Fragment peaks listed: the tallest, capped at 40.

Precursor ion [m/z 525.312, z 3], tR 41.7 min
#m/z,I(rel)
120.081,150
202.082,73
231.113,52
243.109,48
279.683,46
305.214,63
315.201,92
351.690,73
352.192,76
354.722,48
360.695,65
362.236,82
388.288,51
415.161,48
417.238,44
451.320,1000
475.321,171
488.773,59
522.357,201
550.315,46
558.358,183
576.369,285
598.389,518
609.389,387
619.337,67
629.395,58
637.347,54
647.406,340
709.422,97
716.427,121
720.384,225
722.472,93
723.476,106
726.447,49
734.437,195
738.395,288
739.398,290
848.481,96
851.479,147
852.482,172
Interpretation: (tmtpro)-GLTASNQFK(tmtpro) (0.99)
PTMs: a TMTpro tag on the N-terminus and a TMTpro tag on K9
Theoretical neutral mass: 1572.9121 Da
Matched intensity: 56%
Cleavages seen: 8 of 8
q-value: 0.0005
From protein: FERM, ARHGEF and pleckstrin domain-containing protein 1 (Farp1, F8VPU2)
Species: Mus musculus
Precursor neutral mass: 1572.914 Da
Residues the ladder does not order: none
Fragment matches: 451.320 (y1), 598.389 (y2), 726.447 (y3), 362.236 (b1), 475.321 (b2), 576.369 (b3), 647.406 (b4), 734.437 (b5), 848.481 (b6), 709.422 (y3-NH3), 558.358 (b3-H2O), 629.395 (b4-H2O), 716.427 (b5-H2O), 202.082 (internal SN), 243.109 (internal NQ), 120.081 (imm(F)), 305.214 (tag ion)
Looks chimeric with: (tmtpro)-GTSSTILSAK(tmtpro), 3+, precursor 524.99. Ions: 522.357 (y2), 550.315 (b3), 609.389 (y3), 637.347 (b4), 722.472 (y4), 738.395 (b5), 851.479 (b6)

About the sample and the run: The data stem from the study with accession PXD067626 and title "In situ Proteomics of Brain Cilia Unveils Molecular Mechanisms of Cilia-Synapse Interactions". The specimen is from Mus musculus. Sample details: extract: streptavidin-enriched biotinylated proteins; fraction: fraction 9. Protease: trypsin. Fragmentation type: HCD.